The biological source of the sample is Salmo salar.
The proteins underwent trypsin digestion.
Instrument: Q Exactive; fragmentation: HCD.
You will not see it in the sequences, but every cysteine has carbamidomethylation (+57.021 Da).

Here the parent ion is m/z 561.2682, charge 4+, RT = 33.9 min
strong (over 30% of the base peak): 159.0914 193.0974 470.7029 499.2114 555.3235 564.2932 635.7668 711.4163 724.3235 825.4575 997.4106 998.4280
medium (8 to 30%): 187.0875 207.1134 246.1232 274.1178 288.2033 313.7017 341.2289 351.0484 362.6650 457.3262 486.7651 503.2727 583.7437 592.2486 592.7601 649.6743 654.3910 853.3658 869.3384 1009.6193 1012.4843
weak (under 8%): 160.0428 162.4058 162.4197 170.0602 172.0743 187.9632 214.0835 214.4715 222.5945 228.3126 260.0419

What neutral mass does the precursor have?
Neutral mass: 2241.044 Da; formula: (m/z − 1.00728) × 4.

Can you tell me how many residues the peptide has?
Number of residues: 19.

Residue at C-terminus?
It is lysine (K).

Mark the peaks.
564.2932 = y(4)+ | 724.3235 = y(5)+ | 362.6650 = y(5)++ | 853.3658 = y(6)+ | 470.7029 = y(7)++ | 997.4106 = y(8)+ | 499.2114 = y(8)++ | 592.2486 = y(9)++ | 635.7668 = y(10)++ | 341.2289 = b(3)+ | 555.3235 = b(5)+ | 654.3910 = b(6)+ | 711.4163 = b(7)+ | 825.4575 = b(8)+ | 486.7651 = b(9)++ | 583.7437 = y(9)-NH3++ | 246.1232 = SW-CO internal | 274.1178 = SW internal | 159.0914 = immonium W

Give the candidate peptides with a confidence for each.
* ALRVDVGNFSWGSECCTRK (prob. 99%)

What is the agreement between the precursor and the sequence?
Using the theoretical m/z of 561.2678, one obtains an error of +0.8 ppm.

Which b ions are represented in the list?
b3, b5, b6, b7, b8 and b9.